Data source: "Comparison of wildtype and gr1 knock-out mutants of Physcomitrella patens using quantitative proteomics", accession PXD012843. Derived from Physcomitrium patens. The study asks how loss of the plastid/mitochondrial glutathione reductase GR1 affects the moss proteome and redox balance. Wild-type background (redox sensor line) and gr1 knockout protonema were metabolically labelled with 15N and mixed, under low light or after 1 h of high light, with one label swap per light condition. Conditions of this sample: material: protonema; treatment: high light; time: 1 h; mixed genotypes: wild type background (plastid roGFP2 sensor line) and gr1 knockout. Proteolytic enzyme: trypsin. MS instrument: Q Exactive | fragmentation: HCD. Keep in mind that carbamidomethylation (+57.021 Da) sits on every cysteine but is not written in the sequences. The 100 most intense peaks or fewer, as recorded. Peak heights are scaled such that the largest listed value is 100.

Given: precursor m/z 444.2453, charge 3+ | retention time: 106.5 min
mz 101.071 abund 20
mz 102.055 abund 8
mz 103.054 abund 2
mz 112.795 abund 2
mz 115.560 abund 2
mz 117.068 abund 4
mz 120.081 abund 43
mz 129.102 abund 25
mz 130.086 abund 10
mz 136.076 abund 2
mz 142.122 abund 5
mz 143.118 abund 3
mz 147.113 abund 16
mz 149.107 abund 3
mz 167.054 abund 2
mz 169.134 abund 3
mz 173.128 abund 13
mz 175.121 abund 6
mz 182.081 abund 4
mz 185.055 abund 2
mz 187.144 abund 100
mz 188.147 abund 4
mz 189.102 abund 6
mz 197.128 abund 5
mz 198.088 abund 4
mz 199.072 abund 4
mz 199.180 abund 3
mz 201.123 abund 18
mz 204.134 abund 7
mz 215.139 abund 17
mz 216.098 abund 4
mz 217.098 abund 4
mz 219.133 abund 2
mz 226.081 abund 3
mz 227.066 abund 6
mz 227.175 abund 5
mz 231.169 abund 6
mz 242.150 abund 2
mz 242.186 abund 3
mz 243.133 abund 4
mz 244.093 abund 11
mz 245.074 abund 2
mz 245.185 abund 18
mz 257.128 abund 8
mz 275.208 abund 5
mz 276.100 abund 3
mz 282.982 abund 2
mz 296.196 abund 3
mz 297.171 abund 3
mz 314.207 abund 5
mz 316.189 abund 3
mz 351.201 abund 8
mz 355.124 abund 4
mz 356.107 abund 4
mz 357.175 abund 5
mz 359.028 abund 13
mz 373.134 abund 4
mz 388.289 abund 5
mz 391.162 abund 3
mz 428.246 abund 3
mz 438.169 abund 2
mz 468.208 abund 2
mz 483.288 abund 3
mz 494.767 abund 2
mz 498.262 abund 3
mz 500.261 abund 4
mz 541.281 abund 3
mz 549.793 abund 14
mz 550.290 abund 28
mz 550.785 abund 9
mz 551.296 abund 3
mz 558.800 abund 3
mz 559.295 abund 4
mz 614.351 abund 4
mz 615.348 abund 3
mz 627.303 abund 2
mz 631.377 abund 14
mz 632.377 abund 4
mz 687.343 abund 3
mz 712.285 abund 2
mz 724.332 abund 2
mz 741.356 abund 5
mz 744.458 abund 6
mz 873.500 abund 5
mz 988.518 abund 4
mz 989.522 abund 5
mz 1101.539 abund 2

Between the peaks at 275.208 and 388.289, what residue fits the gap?
The residue matching the gap of 113.081 is leucine or isoleucine (L/I), residue mass 113.084.

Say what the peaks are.
Q immonium = 101.071, E immonium = 102.055, y1-H2O = 129.102, y1-NH3 = 130.086, y1 = 147.113, a2 = 187.144, a2+i = 188.147, b2-H2O = 197.128, b2 = 215.139, int(QD-CO) = 216.098, int(DE-H2O) = 227.066, int(IQ) = 242.150, int(LK) = 242.186, int(EI) = 243.133, int(QD) = 244.093, int(DE) = 245.074, y2 = 275.208, y5(2+) = 316.189, int(QDE-H2O) = 355.124, int(IQD) = 357.175, int(QDE) = 373.134, y3 = 388.289, y7-H2O(2+) = 428.246, y8(2+) = 494.767, y9-H2O(2+) = 549.793, y9-NH3(2+) = 550.290, y9(2+) = 558.800, y5-NH3 = 614.351, y5 = 631.377, y5+i = 632.377, y6 = 744.458, y7 = 873.500, y8 = 988.518, y8+i = 989.522

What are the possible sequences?
TIQDEINELKK (confidence 0.99)